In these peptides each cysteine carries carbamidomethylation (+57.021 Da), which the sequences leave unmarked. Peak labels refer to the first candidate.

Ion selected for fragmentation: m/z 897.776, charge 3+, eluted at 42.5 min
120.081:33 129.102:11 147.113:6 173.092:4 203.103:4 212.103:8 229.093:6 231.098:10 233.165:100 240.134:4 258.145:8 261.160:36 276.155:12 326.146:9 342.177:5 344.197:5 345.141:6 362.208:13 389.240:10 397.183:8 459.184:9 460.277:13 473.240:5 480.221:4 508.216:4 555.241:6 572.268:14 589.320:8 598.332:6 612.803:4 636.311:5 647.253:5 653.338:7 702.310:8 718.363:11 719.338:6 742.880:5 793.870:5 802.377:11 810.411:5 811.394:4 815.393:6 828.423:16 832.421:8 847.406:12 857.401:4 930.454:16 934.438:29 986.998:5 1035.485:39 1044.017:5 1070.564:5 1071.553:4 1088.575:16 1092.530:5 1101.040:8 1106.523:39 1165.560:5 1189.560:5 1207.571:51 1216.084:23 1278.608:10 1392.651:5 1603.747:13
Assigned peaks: y1 (147.113); y2 (276.155); y3 (389.240); y4 (460.277); y5 (589.320); y6 (718.363); y7 (847.406); y8 (934.438); y9 (1035.485); y10 (1106.523); y11 (1207.571); y12 (1278.608); y13 (1392.651); y15 (1603.747); y15++ (802.377); y17++ (930.454); y18++ (986.998); y19++ (1044.017); y20++ (1101.040); y21++ (1165.560); y22++ (1216.084); b2 (261.160); b3 (362.208); b6 (719.338); b7 (832.421); b9 (1088.575); b13++ (742.880); y1-H2O (129.102); y2-H2O (258.145); y11-H2O (1189.560); y15-NH3++ (793.870); y16-H2O++ (857.401); y20-NH3++ (1092.530); b3-H2O (344.197); b4-H2O (473.240); b6-NH3 (702.310); b7-NH3 (815.393); b9-H2O (1070.564); b9-NH3 (1071.553); a2 (233.165); internal AT (173.092); internal TE-CO (203.103); internal PN (212.103); internal NN (229.093); internal TE (231.098); internal PNN (326.146); internal NNI (342.177); internal TEN (345.141); internal PNNA (397.183); internal TENN (459.184); immonium F (120.081)
Putative IDs: {"FITENNIKQPNNATATSEEEAIEK": 0.99}
Mods: none
Calculated monoisotopic mass: 2690.3035 Da
Share of listed intensity explained: 89%
Backbone bonds with an ion: 20 of 23
Species: Sulfurospirillum multivorans

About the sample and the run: Species listed for the study: Sulfurospirillum multivorans and Sulfurospirillum cavolei NBRC 109482. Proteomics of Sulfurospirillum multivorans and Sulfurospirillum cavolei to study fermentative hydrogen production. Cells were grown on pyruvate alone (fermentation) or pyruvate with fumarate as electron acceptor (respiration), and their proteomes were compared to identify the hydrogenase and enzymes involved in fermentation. The sample: material: cells; extract: crude extract, short SDS gel cleanup. Digest: trypsin. Instrument and fragmentation method: Orbitrap Fusion, HCD.